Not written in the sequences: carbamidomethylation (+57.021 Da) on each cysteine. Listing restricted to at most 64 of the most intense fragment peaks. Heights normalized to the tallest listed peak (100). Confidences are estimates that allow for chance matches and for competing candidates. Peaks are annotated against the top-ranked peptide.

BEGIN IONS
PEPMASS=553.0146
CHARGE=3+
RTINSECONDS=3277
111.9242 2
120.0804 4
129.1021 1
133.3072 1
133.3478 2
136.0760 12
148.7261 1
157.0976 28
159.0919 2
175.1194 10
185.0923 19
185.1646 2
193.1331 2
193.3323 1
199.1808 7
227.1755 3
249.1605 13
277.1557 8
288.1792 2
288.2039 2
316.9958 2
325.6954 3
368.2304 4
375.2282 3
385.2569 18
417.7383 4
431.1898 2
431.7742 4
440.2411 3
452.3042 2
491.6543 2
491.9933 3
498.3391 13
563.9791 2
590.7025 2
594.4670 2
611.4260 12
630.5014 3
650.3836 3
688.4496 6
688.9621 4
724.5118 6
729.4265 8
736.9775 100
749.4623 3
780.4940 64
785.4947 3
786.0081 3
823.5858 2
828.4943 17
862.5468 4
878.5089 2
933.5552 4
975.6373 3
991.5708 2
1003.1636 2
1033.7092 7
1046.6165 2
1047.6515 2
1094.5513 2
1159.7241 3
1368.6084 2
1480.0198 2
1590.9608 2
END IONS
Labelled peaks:
175.1194  y1
288.2039  y2
385.2569  y3
193.1331  y3^2+
498.3391  y4
611.4260  y5
724.5118  y6
823.5858  y7
1033.7092  y9
688.4496  y11^2+
736.9775  y12^2+
491.6543  y12^3+
780.4940  y13^2+
185.0923  b2
417.7383  b7^2+
1046.6165  b9
368.2304  y3-NH3
157.0976  a2
199.1808  int LL-CO
227.1755  int LL
440.2411  int PWR
650.3836  int PWRPL
159.0919  immonium W
491.9933  y12^3+ isotope
Top hit: PSPWRPLVLLIPLR, 99%
PTMs: none | Chemical formula: C81H133N21O16 | Precursor error: -1.2 ppm | Bonds covered: 11 of 13 | Protein match: Cysteine protease ATG4B (ATG4B, Q9Y4P1) | Protein positions: 216-229 | Neutral mass: 1656.022 Da

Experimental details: Organism(s): Homo sapiens. The peptides come from proteins digested with trypsin. Precursor fragmentation: HCD.